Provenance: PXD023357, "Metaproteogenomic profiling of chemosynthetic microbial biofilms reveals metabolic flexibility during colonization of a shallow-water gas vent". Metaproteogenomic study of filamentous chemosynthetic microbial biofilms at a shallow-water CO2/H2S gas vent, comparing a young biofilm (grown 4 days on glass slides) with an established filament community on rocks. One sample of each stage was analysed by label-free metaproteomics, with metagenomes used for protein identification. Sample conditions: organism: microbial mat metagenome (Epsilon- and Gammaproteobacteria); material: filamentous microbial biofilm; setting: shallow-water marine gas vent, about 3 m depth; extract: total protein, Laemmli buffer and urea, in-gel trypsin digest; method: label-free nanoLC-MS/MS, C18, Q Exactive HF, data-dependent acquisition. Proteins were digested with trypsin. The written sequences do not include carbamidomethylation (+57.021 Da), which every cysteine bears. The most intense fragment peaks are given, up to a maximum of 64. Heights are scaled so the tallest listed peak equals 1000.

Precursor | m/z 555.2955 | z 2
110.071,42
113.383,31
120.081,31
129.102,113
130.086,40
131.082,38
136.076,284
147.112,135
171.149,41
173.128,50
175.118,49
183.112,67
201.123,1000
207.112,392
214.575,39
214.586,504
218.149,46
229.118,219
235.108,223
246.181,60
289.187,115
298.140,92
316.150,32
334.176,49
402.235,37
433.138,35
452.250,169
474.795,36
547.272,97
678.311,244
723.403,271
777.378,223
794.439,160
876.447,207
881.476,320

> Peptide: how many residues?
The peptide has 11 residues.

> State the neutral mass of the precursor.
The neutral mass is 1108.576 Da, from (m/z − 1.00728) × 2.

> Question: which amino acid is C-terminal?
The residue is lysine (K).

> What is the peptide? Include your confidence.
- DLSAGTLYAAK	very strong

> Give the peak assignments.
201.123,a2
881.476,y9
136.076,immonium Y
723.403,y7
229.118,b2
452.250,y4
794.439,y8
147.112,y1
289.187,y3
129.102,y1-H2O
298.140,b3-H2O
218.149,y2
130.086,y1-NH3
316.150,b3
Probable second peptide in the scan: AYVVMGEDVK (2+, m/z 555.78): b2 235.108, y2 246.181, b3 334.176, y5 547.272, y6 678.311, y7 777.378, y8 876.447